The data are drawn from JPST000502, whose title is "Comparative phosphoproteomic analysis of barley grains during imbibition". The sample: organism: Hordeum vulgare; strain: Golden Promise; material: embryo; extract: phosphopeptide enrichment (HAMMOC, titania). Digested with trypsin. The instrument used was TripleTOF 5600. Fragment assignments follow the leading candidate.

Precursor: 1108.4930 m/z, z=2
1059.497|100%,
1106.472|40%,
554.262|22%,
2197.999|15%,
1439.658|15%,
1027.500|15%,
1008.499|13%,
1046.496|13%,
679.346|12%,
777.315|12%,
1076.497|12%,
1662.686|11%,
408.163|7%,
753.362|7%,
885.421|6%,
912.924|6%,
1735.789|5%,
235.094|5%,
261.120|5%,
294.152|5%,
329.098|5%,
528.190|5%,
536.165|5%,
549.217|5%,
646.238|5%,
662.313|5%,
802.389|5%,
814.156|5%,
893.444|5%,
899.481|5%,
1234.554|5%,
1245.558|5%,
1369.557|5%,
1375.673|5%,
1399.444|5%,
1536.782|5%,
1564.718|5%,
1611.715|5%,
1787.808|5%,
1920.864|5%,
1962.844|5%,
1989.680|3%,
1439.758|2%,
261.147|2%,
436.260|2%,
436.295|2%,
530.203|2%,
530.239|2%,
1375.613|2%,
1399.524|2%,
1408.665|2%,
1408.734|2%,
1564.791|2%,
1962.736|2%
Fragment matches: precursor-H3PO4²⁺ (1059.497), b10 (1106.472), y4 (554.262), y12 (1439.658), b10-H3PO4 (1008.499), y9-CH4SO (1046.496), b7-H3PO4 (679.346), b7 (777.315), precursor-CH4SO²⁺ (1076.497), y6 (753.362), b17-H3PO4²⁺ (912.924), y2 (294.152), b6 (662.313), b15-H3PO4 (1564.718), y14 (1611.715), y17 (1962.844), b4-H3PO4 (436.260)
Proposed sequence: PRS[Phospho]LAGDLTDPEMAQPYM[Oxidation]K
Certainty: very high, 99%
PTMs: phosphorylation on S3 and oxidation on M18; Monoisotopic mass: 2214.9691 Da; Precursor error: +1.1 ppm; Bonds covered: 8 of 18; Precursor neutral mass: 2214.971 Da; Residues the ladder does not order: P1-R2, S3-A5, L8-D10, P11-M13, A14-Q15, P16-Y17, M18-K19